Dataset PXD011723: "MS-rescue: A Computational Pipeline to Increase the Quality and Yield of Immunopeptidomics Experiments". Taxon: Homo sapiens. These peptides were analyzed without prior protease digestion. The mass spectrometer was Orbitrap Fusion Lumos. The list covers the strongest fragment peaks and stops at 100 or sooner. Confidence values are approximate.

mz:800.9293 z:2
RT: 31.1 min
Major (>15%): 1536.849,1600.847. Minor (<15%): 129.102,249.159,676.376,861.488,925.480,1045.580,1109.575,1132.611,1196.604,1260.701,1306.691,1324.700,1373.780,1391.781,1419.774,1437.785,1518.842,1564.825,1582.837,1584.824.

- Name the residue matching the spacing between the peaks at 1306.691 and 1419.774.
  Between the peaks lies a gap of 113.083, matching leucine or isoleucine (L/I), for which the residue mass is 113.084.

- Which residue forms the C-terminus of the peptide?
  Tyrosine, i.e. Y.

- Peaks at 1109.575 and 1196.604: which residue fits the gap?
  They sit 87.029 apart, and that matches serine (S) (residue mass 87.032).

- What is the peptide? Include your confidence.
  YIKSTM[Oxidation]GKPQRLY - confident

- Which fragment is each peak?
  676.376: y5; 861.488: y7; 1109.575: y9; 1196.604: y10; 1324.700: y11; 1437.785: y12; 925.480: b8; 1306.691: b11; 1419.774: b12; 1045.580: y9-CH4SO; 1132.611: y10-CH4SO; 1260.701: y11-CH4SO; 1373.780: y12-CH4SO; 249.159: a2; 1391.781: a12; 1600.847: p

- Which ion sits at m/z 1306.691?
  m/z 1306.691, ion b11, the first 11 residues (YIKSTMGKPQR), charge 1+.

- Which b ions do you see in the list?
  b8, b11 and b12.

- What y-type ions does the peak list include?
  y5, y7, y9, y10, y11 and y12.

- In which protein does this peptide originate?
  Large ribosomal subunit protein uL1 (RPL10A, P62906), residues 205 to 217.